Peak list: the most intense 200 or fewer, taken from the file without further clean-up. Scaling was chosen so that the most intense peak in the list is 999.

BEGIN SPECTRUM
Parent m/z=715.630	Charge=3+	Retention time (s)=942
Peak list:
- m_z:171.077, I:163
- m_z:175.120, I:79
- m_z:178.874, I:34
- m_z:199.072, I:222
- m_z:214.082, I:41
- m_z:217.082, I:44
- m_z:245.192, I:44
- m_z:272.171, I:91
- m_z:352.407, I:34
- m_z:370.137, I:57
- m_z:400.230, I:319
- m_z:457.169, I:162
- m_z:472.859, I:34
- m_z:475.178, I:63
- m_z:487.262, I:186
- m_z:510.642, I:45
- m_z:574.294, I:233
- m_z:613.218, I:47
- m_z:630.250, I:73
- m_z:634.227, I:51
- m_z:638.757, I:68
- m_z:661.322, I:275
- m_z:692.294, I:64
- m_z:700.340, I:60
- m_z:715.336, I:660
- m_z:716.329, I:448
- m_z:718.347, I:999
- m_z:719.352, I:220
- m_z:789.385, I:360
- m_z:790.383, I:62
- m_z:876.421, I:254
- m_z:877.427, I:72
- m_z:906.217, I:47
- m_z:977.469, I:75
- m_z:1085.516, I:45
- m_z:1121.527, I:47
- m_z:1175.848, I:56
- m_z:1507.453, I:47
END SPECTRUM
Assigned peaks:
m/z 175.120: y1
m/z 400.230: y4
m/z 487.262: y5
m/z 574.294: y6
m/z 661.322: y7
m/z 718.347: y8
m/z 789.385: y9
m/z 876.421: y10
m/z 977.469: y11
m/z 1121.527: y13
m/z 217.082: b2
m/z 475.178: b5
m/z 700.340: y8-H2O
m/z 199.072: b2-H2O
m/z 370.137: b4-H2O
m/z 457.169: b5-H2O
m/z 719.352: y8+i
m/z 790.383: y9+i
m/z 877.427: y10+i
Best match: (+42.01)-SSGNSSSSGSGSGSTSAGSSSPGAR (probable)
Formula: C78H129N29O42
Cleavages seen: 12 of 24
Residues whose order the peaks leave open: S1-S2, G3-S5, S6-S12, G13-S14, P22-A24

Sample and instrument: The sample was prepared from Homo sapiens. Sample details: material: cultured cells; medium: RPMI 1640 with 10% fetal calf serum. Digest: trypsin. Which fragmentation method? HCD.